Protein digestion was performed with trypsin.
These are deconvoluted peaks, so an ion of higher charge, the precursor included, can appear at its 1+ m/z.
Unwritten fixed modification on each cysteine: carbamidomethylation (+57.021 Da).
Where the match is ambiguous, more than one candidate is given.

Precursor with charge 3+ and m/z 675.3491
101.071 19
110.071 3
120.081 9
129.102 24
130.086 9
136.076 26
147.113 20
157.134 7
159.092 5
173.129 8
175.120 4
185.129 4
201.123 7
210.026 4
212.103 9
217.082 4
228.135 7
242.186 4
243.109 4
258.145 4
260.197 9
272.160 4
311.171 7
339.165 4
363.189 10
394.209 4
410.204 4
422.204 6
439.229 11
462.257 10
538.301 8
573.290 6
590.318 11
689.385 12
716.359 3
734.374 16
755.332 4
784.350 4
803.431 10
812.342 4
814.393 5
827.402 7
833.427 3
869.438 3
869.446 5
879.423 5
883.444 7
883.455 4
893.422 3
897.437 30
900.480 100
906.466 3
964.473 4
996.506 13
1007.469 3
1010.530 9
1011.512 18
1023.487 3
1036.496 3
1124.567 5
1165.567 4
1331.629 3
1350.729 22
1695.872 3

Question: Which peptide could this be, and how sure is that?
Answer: IKEFTDYVQPNVQVSEK
Confidence: secure

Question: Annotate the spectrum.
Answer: Q immonium = 101.071, F immonium = 120.081, y1-H2O = 129.102, y1-NH3 = 130.086, Y immonium = 136.076, y1 = 147.113, int PN = 212.103, int TD = 217.082, int VQ = 228.135, b2 = 242.186, y2-H2O = 258.145, int PNV = 311.171, y3 = 363.189, int VQPN = 439.229, y4 = 462.257, int PNVQV = 538.301, y5-NH3 = 573.290, y5 = 590.318, y6 = 689.385, b6-H2O = 716.359, b6 = 734.374, y7 = 803.431, a7 = 869.446, b7-H2O = 879.423, y8-NH3 = 883.455, b7 = 897.437, y8 = 900.480, b8 = 996.506, y9-H2O = 1010.530, y9-NH3 = 1011.512, b9 = 1124.567

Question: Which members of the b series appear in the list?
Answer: b2, b6, b7, b8 and b9.